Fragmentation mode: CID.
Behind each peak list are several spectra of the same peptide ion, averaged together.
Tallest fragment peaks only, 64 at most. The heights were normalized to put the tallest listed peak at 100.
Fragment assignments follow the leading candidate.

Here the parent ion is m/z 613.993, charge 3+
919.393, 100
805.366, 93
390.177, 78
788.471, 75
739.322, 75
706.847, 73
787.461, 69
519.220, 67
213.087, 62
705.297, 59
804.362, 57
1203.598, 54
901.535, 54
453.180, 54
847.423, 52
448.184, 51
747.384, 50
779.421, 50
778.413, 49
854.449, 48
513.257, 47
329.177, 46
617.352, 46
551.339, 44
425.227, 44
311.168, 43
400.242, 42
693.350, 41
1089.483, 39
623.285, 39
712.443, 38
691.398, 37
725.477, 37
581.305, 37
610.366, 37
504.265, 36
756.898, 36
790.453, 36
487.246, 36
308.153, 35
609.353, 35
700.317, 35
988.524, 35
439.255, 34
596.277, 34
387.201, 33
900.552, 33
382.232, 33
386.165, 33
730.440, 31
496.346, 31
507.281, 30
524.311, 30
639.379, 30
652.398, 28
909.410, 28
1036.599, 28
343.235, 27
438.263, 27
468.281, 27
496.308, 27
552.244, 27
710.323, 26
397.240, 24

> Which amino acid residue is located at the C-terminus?
That is tyrosine (Y).

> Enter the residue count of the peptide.
Its length is 17 residues.

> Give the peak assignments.
311.168: b(4)-H2O; 329.177: b(4); 390.177: y(3); 397.240: int. SLVP; 453.180: int. WEH; 507.281: b(6)-H2O; 519.220: y(4); 609.353: int. PLLGID; 705.297: y(5); 706.847: y(12)^2; 747.384: y(13)-H2O^2; 804.362: y(6); 919.393: y(7); 1036.599: b(11); 1089.483: y(9)

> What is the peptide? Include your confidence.
1. GASLVPLLGIDVWEHAY | very strong